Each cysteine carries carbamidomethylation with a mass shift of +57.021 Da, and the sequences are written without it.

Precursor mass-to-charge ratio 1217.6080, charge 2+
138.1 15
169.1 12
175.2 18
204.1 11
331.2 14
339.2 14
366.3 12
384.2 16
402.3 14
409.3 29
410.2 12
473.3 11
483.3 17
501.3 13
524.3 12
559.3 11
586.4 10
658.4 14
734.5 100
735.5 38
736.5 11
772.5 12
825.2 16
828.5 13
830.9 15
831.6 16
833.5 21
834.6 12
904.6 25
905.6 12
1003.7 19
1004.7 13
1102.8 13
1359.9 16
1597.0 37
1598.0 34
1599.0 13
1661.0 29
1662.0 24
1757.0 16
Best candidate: GSSVAVLCPGM[Oxidation]GAEVVAVPLDYAR (confidence 0.99)
Modified residues: oxidation on M11
Calculated mass: 2433.2032 Da
Error: -0.7 ppm
Share of listed intensity explained: 66%
Bonds covered: 13 of 23
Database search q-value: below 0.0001
Protein: Serine/threonine specific protein phosphatase (TGME49_304955, S8G6N7)
Taxon: Toxoplasma gondii
Stretches of unproven order: G1-V4, L7-C8, P9-M11, G12-E14, P19-L20, Y22-A23
Labelled peaks: y1 175.2; a3 204.1; b4 331.2; b5-H2O 384.2; b5 402.3; y3 409.3; a6 473.3; b6-H2O 483.3; b6 501.3; y4 524.3; a7 586.4; y6 734.5; y6 M+1 735.5; y16²⁺ 830.9; y7 833.5; y7 M+1 834.6; y8 904.6; y8 M+1 905.6; y9 1003.7; y9 M+1 1004.7; y10 1102.8; y13 1359.9; y16 1661.0; y16 M+1 1662.0

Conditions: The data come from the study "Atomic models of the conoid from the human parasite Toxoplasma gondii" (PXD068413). The sample was sourced from Toxoplasma gondii. The enzyme used for digestion was trypsin. Analysis was carried out on Orbitrap Eclipse. Fragment tolerance: 0.5 m/z.